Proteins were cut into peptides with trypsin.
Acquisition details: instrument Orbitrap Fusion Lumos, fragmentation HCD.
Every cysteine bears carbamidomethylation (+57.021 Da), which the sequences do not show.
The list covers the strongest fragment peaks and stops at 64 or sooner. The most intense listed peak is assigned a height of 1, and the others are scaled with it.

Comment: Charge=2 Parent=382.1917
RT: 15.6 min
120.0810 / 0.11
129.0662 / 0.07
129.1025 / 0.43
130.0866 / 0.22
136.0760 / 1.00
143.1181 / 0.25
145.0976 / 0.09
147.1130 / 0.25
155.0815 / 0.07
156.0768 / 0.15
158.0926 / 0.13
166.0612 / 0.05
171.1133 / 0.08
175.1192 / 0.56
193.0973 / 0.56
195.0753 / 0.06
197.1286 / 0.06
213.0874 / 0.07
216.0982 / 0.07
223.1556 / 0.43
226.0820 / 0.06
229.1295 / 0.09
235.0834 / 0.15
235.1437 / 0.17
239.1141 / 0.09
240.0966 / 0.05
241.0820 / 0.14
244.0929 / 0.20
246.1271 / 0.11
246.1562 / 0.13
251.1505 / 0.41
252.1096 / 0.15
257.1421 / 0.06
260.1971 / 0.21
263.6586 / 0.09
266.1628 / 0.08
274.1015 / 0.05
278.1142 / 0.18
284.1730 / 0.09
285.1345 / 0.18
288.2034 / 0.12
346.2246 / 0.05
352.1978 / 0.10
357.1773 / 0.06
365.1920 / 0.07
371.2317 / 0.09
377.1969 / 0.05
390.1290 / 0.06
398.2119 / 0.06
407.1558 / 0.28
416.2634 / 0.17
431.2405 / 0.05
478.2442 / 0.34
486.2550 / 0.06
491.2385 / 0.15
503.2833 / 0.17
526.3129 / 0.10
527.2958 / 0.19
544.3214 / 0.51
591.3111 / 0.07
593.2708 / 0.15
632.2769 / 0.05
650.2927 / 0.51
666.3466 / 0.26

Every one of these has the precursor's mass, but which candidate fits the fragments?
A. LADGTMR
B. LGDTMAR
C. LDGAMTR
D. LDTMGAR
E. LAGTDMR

Candidate B, LGDTMAR. Matching b and y ions: 3 for A, 7 for B, 4 for C, 3 for D and 2 for E.

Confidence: firm
Fragment annotation: y1+ 175.1192, y6+ 650.2927, y4+ 478.2442, a2+ 143.1181, y5+ 593.2708, y1-NH3+ 158.0926, y2+ 246.1562, y2-NH3+ 229.1295, b2+ 171.1133, y3+ 377.1969, int GDT 274.1015, y6-H2O+ 632.2769